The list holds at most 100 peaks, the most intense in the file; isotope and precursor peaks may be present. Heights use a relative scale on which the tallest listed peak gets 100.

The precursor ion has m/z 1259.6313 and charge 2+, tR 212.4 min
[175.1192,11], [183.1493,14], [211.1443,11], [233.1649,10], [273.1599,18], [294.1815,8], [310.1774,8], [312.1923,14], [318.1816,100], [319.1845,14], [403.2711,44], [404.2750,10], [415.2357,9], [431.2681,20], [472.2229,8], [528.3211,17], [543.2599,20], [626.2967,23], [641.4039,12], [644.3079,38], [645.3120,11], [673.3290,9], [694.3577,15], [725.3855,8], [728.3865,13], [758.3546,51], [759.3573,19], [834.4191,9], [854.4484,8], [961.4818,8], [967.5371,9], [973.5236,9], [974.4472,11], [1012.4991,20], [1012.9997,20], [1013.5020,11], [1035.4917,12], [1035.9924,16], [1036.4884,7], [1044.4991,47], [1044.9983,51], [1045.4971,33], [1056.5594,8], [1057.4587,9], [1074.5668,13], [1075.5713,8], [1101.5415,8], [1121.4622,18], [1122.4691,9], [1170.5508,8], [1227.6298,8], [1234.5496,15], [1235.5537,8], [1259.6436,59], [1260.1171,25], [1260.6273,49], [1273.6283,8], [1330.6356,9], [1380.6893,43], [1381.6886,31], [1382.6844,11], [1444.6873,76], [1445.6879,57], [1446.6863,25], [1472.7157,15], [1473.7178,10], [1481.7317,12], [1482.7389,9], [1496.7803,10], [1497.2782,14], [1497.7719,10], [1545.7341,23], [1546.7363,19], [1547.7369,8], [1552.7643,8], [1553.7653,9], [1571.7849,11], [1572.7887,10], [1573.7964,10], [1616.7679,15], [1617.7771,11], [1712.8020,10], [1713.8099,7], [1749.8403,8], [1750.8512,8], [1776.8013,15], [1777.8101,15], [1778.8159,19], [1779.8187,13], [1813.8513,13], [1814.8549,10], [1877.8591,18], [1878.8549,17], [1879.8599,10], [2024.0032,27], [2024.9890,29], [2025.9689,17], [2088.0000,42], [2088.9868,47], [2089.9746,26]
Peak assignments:
310.1774,y2+
758.3546,y6+
1121.4622,y9+
1234.5496,y10+
1444.6873,y12+
1545.7341,y13+
1616.7679,y14+
1776.8013,y15+
1877.8591,y16+
2088.0000,y18+
1044.4991,y18++
318.1816,b3+
431.2681,b4+
528.3211,b5+
641.4039,b6+
973.5236,b9+
1074.5668,b10+
694.3577,y6-CH4SO+
1170.5508,y10-CH4SO+
1380.6893,y12-CH4SO+
1481.7317,y13-CH4SO+
1712.8020,y15-CH4SO+
1813.8513,y16-CH4SO+
2024.0032,y18-CH4SO+
1012.4991,y18-CH4SO++
1035.4917,y18-H2O++
1035.9924,y18-NH3++
1056.5594,b10-H2O+
403.2711,a4+
1227.6298,parent-CH4SO++
183.1493,int(IP-CO)
211.1443,int(IP)
294.1815,int(PIT-H2O)
312.1923,int(PIT)
415.2357,int(GFIP)
472.2229,int(PITC(+57.02))
543.2599,int(PITC(+57.02)A)
644.3079,int(PITC(+57.02)AT)
319.1845,b3+ isotope
404.2750,a4+ isotope
645.3120,int(PITC(+57.02)AT) isotope
759.3573,y6+ isotope
1012.9997,y18-CH4SO++ isotope
1013.5020,y18-CH4SO++ 2nd isotope
1036.4884,y18-NH3++ isotope
1044.9983,y18++ isotope
1045.4971,y18++ 2nd isotope
1075.5713,b10+ isotope
1122.4691,y9+ isotope
1235.5537,y10+ isotope
1381.6886,y12-CH4SO+ isotope
1382.6844,y12-CH4SO+ 2nd isotope
1445.6879,y12+ isotope
1446.6863,y12+ 2nd isotope
1482.7389,y13-CH4SO+ isotope
1546.7363,y13+ isotope
1547.7369,y13+ 2nd isotope
1617.7771,y14+ isotope
1713.8099,y15-CH4SO+ isotope
1777.8101,y15+ isotope
1778.8159,y15+ 2nd isotope
1779.8187,y15+ 3rd isotope
1814.8549,y16-CH4SO+ isotope
1878.8549,y16+ isotope
1879.8599,y16+ 2nd isotope
2088.9868,y18+ isotope
2089.9746,y18+ 2nd isotope
Proposed sequence: IGFIPITC(+57.02)ATPIIM(+15.99)SEPM(+15.99)GFYK (99%)
Modifications: carbamidomethylation on C8, oxidation on M14 and oxidation on M18 | Formula: C116H180N24O32S3 | Precursor mass error: +4.9 ppm | Matched intensity: 75% | Cleavages seen: 12 of 21 | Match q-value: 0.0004 | Measured neutral mass: 2517.248 Da | Order not fixed by the main ion series: I1-F3, P11-I12, M14-E16, P17-F20, Y21-K22

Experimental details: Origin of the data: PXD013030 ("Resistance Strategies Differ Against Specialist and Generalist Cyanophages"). Sample conditions: organism: Synechococcus; treatment: cyanophage infection. Peptides were produced with trypsin as the protease. The spectra come from Q Exactive, and fragmentation was by HCD.